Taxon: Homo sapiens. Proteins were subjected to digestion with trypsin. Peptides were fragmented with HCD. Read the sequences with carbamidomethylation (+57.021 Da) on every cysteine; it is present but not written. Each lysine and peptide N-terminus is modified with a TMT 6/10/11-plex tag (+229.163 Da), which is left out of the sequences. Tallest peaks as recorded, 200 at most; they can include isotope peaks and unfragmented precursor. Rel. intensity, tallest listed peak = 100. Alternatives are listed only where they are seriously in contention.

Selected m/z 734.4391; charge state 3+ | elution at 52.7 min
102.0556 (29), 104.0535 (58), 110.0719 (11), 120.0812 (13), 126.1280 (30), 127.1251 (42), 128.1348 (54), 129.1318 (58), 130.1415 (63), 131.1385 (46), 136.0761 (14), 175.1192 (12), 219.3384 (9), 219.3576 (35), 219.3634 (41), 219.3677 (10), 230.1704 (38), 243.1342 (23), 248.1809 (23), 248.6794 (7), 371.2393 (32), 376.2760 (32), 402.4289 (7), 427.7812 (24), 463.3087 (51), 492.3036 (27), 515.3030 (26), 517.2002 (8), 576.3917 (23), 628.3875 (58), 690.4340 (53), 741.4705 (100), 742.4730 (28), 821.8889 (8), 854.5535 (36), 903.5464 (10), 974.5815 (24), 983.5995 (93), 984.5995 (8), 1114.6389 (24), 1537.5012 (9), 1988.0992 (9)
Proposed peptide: GIDIIIEMLANVNLSK
Estimated probability: 0.99
PTMs: only the fixed ones
Error: +2.2 ppm
Intensity explained: 77%
Protein: Quinone oxidoreductase (CRYZ, Q08257)
Residues: 217-232
Precursor neutral mass: 2200.295 Da
Explained peaks: 102.0556 is imm(E) | 104.0535 is imm(M) | 126.1280 is reporter | 127.1251 is reporter | 128.1348 is reporter | 129.1318 is reporter | 130.1415 is reporter | 131.1385 is reporter | 230.1704 is cleaved tag | 243.1342 is IE internal | 376.2760 is y1 | 463.3087 is y2 | 515.3030 is b3 | 576.3917 is y3 | 628.3875 is b4 | 690.4340 is y4 | 741.4705 is b5 | 742.4730 is b5 isotope | 854.5535 is b6 | 903.5464 is y6 | 974.5815 is y7 | 983.5995 is b7 | 984.5995 is b7 isotope | 1114.6389 is b8